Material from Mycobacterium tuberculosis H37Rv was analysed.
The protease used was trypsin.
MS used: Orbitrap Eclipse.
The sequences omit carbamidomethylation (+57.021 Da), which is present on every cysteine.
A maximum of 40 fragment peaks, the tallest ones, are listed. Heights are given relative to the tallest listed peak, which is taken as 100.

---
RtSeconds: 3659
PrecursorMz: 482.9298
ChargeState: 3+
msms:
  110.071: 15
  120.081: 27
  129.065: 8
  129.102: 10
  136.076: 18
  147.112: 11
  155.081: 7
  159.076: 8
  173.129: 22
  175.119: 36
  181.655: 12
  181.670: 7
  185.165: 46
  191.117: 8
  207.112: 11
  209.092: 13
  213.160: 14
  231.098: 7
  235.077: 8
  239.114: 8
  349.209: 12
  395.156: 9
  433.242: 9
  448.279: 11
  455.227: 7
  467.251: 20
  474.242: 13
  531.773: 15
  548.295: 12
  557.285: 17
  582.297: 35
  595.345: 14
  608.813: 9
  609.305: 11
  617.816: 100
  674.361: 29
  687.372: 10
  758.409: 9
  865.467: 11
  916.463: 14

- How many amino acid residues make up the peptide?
  13 amino acid residues.

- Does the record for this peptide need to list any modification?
  No, none to report.

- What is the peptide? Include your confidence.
  VLATEGTAEMLRR
Chance of being right: 0.99

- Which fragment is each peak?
  GT internal = 159.076 | y1 = 175.119 | a2 = 185.165 | b2 = 213.160 | TE internal = 231.098 | y8^2+ = 467.251 | y9^2+ = 531.773 | y10^2+ = 582.297 | y11-H2O^2+ = 608.813 | y11-NH3^2+ = 609.305 | y11^2+ = 617.816 | y12^2+ = 674.361 | y8-NH3 = 916.463

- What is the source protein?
  Carbamoyl phosphate synthase large chain (carB, P9WPK3), residues 1000 to 1012.